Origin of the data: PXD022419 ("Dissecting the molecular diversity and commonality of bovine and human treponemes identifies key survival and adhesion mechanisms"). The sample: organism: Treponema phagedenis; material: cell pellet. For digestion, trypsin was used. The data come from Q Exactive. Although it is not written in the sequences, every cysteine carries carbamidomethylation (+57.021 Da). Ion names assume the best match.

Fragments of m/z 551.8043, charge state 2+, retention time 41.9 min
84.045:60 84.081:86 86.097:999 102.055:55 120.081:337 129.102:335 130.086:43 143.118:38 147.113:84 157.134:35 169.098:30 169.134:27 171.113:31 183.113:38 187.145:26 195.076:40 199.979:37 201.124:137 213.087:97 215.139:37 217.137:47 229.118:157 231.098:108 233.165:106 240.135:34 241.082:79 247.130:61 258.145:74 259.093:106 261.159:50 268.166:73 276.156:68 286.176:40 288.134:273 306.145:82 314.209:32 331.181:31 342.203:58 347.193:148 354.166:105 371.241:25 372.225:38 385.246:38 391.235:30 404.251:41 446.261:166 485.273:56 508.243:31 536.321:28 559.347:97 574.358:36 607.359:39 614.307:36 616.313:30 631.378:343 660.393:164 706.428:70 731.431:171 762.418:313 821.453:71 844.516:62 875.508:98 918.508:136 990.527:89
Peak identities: y1 at 147.11; y2 at 276.16; y3 at 347.19; y4 at 446.26; y5 at 559.35; y6 at 660.39; y7 at 731.43; y8 at 844.52; b2 at 259.09; y1-H2O at 129.10; y1-NH3 at 130.09; y2-H2O at 258.15; b2-H2O at 241.08; b3-H2O at 354.17; a1 at 102.06; a2 at 231.10; LAT-H2O internal at 268.17; LAT internal at 286.18; TIV internal at 314.21; ATIV internal at 385.25; imm E-H2O at 84.05; imm K-NH3 at 84.08; imm L/I at 86.10
Interpretation: EELATIVAEK, 99%
Modifications: none
Theoretical neutral mass: 1101.5918 Da
Explained intensity: 49%
Cleavages seen: 8 of 9
Looks chimeric with: LDIMGGLKEK/2 at m/z 552.31, with b2 at 229.12; b3 at 342.20; y3 at 404.25; y5 at 574.36; y6 at 631.38; y7 at 762.42; y8 at 875.51; y9 at 990.53